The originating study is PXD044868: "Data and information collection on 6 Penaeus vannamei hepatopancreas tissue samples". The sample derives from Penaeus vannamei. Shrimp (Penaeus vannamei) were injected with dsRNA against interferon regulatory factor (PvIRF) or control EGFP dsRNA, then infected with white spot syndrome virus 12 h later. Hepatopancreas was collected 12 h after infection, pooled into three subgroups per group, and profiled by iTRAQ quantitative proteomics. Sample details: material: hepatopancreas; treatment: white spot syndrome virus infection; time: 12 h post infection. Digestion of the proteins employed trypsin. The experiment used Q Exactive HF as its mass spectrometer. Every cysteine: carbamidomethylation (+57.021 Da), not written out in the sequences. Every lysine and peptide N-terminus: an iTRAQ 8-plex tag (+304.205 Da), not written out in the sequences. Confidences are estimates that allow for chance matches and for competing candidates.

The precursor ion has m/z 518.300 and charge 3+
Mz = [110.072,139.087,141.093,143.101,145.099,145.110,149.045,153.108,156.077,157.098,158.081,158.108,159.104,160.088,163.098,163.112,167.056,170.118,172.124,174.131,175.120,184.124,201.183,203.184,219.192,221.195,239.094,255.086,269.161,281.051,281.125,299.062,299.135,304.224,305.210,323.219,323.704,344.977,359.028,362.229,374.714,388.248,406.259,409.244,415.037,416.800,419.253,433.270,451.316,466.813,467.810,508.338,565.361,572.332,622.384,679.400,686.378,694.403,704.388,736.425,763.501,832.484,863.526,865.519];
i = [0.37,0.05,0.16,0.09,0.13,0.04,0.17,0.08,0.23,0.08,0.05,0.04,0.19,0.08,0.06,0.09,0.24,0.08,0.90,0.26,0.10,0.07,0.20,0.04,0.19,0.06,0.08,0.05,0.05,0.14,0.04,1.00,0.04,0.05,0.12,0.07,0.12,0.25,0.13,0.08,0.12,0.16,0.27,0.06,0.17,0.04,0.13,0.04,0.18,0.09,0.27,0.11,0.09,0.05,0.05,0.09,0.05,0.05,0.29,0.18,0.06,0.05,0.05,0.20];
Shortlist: {"TPSNLGGGGGK": "99%"}
Explained intensity: 17%
Cleavages seen: 8 of 10
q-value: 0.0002
From protein: Contactin (C7M84_024078, A0A3R7PU86)
Location: 469-479
Precursor neutral mass: 1551.878 Da
Order taken from the database: P2-N4
Annotation:
305.210,intact tag
406.259,b1
451.316,y1
508.338,y2
565.361,y3
572.332,b3-18
622.384,y4
679.400,y5
686.378,b4-18
704.388,b4
736.425,y6
832.484,y7-17